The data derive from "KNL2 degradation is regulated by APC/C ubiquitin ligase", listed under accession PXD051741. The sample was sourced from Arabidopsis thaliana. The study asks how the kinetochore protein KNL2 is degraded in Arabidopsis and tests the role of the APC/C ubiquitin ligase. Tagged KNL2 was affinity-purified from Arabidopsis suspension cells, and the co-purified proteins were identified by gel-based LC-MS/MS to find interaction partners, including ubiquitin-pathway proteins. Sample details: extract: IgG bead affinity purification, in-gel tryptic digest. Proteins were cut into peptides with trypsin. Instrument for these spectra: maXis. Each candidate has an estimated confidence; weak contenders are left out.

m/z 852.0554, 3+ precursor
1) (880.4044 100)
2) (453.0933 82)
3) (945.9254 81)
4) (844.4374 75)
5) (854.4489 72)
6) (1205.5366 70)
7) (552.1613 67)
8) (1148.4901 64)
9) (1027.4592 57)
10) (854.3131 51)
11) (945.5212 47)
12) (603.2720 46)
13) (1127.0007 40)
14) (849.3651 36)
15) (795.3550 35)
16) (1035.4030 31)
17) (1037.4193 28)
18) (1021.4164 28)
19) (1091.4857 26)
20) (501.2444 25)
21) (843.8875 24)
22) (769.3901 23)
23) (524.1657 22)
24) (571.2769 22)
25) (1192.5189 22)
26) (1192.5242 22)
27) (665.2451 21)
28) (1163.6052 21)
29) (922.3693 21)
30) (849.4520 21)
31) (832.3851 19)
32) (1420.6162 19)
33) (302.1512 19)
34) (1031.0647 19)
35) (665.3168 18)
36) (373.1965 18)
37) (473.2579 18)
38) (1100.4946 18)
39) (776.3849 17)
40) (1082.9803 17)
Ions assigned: 1205.54 is y11; 603.27 is y11++; 1420.62 is y13 +SQ; 880.40 is y16++ +PLE; 945.93 is y17++ +M; 1027.46 is y18++ +Y; 1091.49 is y19++ +Q; 1127.00 is y20++ +A; 1192.52 is y21++ +M; 302.15 is b3 +GIM; 373.20 is b4 +A; 501.24 is b5 +Q; 795.36 is b7 +YM; 1082.98 is y19-NH3++
Peptide: GIMAQYMPLESQPPNTSGHHMDI
Estimated confidence: 90%
Formula: C109H168N30O35S3
Monoisotopic mass: 2553.1451 Da
Precursor error: -0.3 ppm
Organism: Arabidopsis thaliana